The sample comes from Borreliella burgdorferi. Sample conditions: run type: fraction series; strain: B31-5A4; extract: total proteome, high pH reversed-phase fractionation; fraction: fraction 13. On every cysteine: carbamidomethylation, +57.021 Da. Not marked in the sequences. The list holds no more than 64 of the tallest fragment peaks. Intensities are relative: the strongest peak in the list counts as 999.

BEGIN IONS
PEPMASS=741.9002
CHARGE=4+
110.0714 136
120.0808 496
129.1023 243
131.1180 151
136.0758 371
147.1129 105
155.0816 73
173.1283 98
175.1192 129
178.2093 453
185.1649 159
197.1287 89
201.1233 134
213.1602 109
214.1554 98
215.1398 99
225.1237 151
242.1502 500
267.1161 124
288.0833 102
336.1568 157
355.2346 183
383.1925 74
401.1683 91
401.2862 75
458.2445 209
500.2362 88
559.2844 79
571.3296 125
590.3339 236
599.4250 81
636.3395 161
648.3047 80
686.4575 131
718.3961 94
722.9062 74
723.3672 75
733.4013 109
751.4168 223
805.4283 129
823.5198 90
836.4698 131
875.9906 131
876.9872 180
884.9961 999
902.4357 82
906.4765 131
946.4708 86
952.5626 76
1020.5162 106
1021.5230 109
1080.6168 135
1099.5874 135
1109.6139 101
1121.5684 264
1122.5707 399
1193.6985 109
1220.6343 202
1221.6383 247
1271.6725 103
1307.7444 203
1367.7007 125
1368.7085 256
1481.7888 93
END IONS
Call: unassigned